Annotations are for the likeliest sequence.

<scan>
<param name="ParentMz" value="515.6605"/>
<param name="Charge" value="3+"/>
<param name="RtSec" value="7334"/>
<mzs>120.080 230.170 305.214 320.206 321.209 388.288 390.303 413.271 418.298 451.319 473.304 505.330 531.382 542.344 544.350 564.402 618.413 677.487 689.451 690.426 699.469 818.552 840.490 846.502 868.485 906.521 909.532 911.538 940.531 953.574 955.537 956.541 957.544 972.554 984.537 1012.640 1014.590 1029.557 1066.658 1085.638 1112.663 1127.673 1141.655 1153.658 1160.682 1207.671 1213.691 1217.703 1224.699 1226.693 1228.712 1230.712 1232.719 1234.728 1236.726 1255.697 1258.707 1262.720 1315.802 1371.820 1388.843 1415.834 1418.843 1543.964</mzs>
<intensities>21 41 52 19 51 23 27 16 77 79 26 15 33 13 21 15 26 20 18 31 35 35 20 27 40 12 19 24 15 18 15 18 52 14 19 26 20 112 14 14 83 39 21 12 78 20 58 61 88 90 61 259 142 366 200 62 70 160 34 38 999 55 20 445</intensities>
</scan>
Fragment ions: y(1) at 451.319, b(1) at 418.298, tag ion at 305.214, b(4) at 868.485, y(6) at 1127.673, b(2) at 531.382, a(1) at 390.303, a(4) at 840.490, y(5) at 1014.590, y(3) at 677.487, y(2) at 564.402
Possible peptides:
- (tmtpro)-IIWELIK(tmtpro) with a sodium ion in place of a proton (+21.982 Da); the site is not settled (prob. 40%)
- something unlisted (prob. 60%)
Measured neutral mass: 1543.960 Da

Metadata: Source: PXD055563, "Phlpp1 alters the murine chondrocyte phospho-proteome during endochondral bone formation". Biological source: Mus musculus. The sample: material: chondrocytes; extract: total protein (unenriched); fraction: 12. Digestion protease: trypsin. Data were collected on Orbitrap Fusion Lumos.